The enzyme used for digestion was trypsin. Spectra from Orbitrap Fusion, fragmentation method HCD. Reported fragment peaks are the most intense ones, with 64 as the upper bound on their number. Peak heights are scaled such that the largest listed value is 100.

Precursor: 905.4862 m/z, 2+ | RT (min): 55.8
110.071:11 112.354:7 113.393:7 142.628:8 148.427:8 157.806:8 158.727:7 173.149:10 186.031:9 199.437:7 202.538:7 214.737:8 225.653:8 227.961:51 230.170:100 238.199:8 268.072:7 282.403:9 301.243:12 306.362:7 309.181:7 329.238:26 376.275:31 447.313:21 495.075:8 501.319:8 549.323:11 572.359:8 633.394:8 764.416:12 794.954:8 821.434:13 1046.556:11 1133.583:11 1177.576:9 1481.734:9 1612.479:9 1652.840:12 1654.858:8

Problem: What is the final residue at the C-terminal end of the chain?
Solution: Lysine, K.

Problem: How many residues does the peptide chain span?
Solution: Residue count: 13.

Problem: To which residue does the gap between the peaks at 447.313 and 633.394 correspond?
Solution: Difference 186.081, in line with tryptophan (W) (residue mass 186.079).

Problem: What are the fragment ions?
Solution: 376.275: y1 | 447.313: y2 | 633.394: y3 | 1046.556: y8 | 1133.583: y9 | 1481.734: y12 | 329.238: b1 | 549.323: b3 | 764.416: b5 | 821.434: b6 | 1177.576: b10 | 301.243: a1 | 230.170: tag ion

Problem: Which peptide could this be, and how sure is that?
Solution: [+229.1629]-VYGQSGAGNNWAK[+229.1629]
ID confidence: 99%

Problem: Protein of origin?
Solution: Tubulin beta-3 chain (betaTub60D, P08841), residues 97 to 109 (other genes whose proteins hold it: 1).

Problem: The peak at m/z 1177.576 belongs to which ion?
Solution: That peak, m/z 1177.576, is b10: the first 10 residues (VYGQSGAGNN), charge 1+.

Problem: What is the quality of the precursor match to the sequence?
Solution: With a calculated m/z of 905.4860, the error comes to +0.2 ppm.

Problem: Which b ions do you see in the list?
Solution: b1, b3, b5, b6 and b10.